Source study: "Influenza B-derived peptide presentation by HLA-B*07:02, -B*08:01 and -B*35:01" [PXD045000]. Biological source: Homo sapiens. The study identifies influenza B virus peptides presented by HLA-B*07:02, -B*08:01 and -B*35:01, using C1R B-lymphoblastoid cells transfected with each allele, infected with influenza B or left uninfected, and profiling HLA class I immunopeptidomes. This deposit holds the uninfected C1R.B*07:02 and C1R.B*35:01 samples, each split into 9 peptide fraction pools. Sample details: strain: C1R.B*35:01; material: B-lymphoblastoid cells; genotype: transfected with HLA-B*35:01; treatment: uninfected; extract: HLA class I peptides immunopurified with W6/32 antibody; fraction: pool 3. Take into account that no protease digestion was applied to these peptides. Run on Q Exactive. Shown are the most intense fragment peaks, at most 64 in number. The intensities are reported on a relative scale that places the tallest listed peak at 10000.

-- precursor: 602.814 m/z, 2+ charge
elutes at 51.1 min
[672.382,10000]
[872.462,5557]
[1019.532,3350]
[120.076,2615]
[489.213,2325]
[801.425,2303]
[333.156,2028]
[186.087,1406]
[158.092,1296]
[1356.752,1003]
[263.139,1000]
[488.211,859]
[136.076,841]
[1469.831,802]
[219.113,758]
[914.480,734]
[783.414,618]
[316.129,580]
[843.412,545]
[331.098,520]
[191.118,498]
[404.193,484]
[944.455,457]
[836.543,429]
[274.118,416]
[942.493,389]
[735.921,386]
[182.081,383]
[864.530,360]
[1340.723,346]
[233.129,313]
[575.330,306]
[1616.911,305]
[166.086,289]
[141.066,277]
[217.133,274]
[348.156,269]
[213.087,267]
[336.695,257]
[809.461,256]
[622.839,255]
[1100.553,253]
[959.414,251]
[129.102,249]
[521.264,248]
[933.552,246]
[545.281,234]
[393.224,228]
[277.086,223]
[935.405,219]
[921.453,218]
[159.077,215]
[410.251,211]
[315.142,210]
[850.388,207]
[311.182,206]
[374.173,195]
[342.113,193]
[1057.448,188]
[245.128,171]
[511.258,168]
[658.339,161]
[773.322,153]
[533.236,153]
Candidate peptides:
#1 NAFAEPGRVPF (confidence 0.99)
PTMs: none | Molecular formula: C56H81N15O15 | Calculated monoisotopic mass: 1203.6037 Da | Explained intensity: 64% | Bond coverage: 8 of 10 | Measured neutral mass: 1203.613 Da | Order taken from the database: N1-A2, G7-R8
Ions assigned:
  158.092 a2
  166.086 y1
  186.087 b2
  191.118 int. AF-CO
  219.113 int. AF
  245.128 y2-H2O
  263.139 y2
  311.182 int. PGR
  315.142 b3-H2O
  316.129 b3-NH3
  333.156 b3
  336.695 y6++
  348.156 int. FAE
  404.193 b4
  410.251 int. PGRV
  533.236 b5
  575.330 y5
  672.382 y6
  783.414 y7-H2O
  801.425 y7
  843.412 b8
  872.462 y8
  1019.532 y9